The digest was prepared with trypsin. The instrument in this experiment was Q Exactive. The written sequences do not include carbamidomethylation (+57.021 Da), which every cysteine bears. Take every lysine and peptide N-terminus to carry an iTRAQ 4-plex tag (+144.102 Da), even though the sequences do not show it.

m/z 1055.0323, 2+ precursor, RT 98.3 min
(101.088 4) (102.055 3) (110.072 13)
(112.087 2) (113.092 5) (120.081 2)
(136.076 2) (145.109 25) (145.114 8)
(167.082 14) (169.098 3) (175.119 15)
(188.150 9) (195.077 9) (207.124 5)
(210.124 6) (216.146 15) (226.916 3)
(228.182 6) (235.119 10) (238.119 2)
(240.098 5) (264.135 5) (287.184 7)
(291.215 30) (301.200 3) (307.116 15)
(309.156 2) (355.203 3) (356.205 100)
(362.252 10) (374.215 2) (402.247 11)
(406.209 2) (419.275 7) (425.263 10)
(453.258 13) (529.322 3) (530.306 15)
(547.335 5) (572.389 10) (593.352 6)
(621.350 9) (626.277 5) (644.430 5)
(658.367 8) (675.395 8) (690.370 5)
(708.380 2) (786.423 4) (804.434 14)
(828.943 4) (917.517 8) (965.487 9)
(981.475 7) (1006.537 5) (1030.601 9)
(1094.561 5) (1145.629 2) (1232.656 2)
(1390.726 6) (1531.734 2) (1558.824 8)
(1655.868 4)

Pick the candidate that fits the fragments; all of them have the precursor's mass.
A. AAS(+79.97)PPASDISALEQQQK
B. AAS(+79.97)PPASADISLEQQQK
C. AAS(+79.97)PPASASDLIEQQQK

AAS(+79.97)PPASASDLIEQQQK, candidate C. Matched b and y ions: 11 for A, 12 for B and 14 for C.

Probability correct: 99%
Marked peaks:
imm. E: 102.055
whole tag: 145.109
internal-PA: 169.098
a1: 188.150
b1: 216.146
b2: 287.184
y1: 291.215
b3-H3PO4: 356.205
y2-NH3: 402.247
y2: 419.275
b4-H3PO4: 453.258
y3-H2O: 529.322
y3-NH3: 530.306
y3: 547.335
b6-H3PO4: 621.350
y4-NH3: 658.367
y4: 675.395
b7-H3PO4: 708.380
y5-H2O: 786.423
y5: 804.434
y6: 917.517
b10-H3PO4: 981.475
y7: 1030.601
b11-H3PO4: 1094.561
y8: 1145.629
y9: 1232.656
y11: 1390.726
y13: 1558.824
y14: 1655.868